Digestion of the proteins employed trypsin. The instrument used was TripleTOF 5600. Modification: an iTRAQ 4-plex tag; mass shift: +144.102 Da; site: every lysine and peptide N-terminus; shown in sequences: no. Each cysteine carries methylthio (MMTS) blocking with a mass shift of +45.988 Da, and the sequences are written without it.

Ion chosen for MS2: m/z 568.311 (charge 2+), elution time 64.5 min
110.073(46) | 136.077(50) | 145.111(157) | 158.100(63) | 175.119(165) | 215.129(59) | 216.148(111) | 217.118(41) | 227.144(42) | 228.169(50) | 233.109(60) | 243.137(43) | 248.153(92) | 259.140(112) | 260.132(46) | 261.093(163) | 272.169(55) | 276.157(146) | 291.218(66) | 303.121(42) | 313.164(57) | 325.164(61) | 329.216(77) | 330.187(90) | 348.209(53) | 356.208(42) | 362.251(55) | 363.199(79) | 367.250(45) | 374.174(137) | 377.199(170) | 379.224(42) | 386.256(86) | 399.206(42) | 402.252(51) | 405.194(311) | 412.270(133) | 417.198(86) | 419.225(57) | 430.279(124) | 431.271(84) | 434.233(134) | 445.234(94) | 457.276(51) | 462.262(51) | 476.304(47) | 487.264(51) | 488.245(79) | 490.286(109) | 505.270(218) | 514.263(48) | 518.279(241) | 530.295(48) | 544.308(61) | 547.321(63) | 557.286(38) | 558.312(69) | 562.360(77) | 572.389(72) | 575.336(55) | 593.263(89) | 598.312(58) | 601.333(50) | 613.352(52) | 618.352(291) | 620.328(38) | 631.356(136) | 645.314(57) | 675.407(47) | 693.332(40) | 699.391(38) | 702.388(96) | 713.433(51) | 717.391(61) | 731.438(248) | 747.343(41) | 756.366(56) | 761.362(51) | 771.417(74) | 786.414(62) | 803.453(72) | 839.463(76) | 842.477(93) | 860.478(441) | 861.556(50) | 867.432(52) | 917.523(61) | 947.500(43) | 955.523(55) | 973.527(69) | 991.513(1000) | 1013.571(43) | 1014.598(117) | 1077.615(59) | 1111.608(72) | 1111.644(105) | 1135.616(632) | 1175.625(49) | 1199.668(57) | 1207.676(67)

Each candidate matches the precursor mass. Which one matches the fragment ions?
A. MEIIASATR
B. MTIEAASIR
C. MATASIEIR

Answer: A
Match counts for b and y ions: 10 for A, 4 for B and 2 for C.

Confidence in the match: 0.99
Peaks accounted for: 1135.616: prec, 860.478: b7, 405.194: b2, 618.352: y6, 731.438: y7, 518.279: b3, 505.270: y5, 377.199: a2, 175.119: y1, 631.356: b4, 434.233: y4, 259.140: y2-NH3, 490.286: a3, 702.388: b5, 842.477: y8-H2O, 248.153: a1, 488.245: y5-NH3, 771.417: b6-H2O, 613.352: b4-H2O, 713.433: y7-H2O, 487.264: y5-H2O, 601.333: y6-NH3